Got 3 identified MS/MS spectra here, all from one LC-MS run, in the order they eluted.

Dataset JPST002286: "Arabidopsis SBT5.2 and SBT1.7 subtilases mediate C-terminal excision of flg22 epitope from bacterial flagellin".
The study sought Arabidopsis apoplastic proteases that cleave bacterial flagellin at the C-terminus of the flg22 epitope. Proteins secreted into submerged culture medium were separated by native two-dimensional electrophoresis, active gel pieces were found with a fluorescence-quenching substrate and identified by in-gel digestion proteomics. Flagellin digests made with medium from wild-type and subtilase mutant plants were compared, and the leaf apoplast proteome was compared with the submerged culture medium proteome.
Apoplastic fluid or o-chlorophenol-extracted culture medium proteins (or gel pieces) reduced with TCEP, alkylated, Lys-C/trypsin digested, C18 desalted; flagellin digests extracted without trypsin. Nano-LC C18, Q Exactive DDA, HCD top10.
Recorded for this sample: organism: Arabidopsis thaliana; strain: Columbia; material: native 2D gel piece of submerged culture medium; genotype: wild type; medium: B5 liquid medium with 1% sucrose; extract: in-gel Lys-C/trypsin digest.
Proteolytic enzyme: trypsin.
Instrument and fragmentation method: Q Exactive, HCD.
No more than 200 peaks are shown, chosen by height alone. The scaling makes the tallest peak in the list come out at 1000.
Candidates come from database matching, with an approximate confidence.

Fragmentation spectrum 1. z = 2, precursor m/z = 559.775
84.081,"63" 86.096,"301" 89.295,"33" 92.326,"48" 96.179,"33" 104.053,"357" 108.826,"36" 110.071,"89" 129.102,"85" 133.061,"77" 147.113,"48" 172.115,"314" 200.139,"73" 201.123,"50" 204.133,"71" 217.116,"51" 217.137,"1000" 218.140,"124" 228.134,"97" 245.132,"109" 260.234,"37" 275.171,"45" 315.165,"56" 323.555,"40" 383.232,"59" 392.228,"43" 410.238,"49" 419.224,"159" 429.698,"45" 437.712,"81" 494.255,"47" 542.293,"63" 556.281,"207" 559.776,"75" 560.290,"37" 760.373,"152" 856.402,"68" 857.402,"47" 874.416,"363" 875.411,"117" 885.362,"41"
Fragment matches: 147.113 [y1 +K], 204.133 [y2 +G], 275.171 [y3 +A], 419.224 [y5 +GS], 556.281 [y6 +H], 760.373 [y8 +GF], 874.416 [y9 +N], 437.712 [y9++], 494.255 [y10++ +I], 245.132 [b2 +MI], 129.102 [y1-H2O], 856.402 [y9-H2O], 217.137 [a2], 559.776 [p++], 200.139 [int. IN-CO], 228.134 [int. IN], 84.081 [Imm-K-NH3], 86.096 [Imm-L/I], 104.053 [Imm-M], 110.071 [Imm-H], 218.140 [a2 M+1], 857.402 [y9-H2O M+1]
Rank 1: MINGFHGSAGK
How sure: 0.99
Backbone bonds with an ion: 8 of 10
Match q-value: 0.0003

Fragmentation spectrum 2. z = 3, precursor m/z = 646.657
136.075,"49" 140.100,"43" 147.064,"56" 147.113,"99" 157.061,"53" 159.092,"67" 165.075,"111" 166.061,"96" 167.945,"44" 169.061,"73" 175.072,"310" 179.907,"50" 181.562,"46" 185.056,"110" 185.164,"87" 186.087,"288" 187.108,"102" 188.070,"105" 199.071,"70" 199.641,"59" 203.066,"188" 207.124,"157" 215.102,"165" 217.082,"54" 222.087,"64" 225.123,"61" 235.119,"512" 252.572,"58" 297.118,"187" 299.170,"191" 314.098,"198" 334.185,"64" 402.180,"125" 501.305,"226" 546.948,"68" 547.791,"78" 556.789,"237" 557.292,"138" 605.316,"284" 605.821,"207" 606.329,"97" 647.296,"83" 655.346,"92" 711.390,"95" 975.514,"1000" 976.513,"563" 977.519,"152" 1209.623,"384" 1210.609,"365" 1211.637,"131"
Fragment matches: 147.113 [y1 +K], 501.305 [y5], 975.514 [y9], 556.789 [y10++ +H], 1209.623 [y11 +P], 605.316 [y11++], 711.390 [y13++ +LV], 203.066 [b2 +DS], 185.056 [b2-H2O], 314.098 [b3-H2O], 175.072 [a2], 186.087 [int. GQ], 199.071 [int. SE-H2O], 207.124 [int. PH-CO], 217.082 [int. SE], 235.119 [int. PH], 299.170 [int. GQL], 334.185 [int. VPH], 557.292 [y10++ M+1], 605.821 [y11++ M+1], 976.513 [y9 M+1], 977.519 [y9 M+2]
Rank 1: DSEGQLVPHPETFPSGIK
How sure: 0.90
Backbone bonds with an ion: 7 of 17
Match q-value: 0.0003

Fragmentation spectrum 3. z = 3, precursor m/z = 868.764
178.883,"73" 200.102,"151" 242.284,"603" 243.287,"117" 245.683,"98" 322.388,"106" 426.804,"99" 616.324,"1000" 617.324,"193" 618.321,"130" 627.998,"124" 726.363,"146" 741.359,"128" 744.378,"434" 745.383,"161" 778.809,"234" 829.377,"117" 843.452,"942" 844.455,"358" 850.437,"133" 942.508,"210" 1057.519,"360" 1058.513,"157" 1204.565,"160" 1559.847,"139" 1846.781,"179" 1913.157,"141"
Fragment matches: 616.324 [y5], 744.378 [y6 +Q], 843.452 [y7 +V], 942.508 [y8 +V], 200.102 [b2 +AQ], 1057.519 [b9], 1204.565 [b10 +F], 617.324 [y5 M+1], 745.383 [y6 M+1], 844.455 [y7 M+1], 1058.513 [b9 M+1]
Rank 1: AQEM(+15.99)FAHLLFGADTNVVQPMNVR
How sure: 0.90
Backbone bonds with an ion: 7 of 22
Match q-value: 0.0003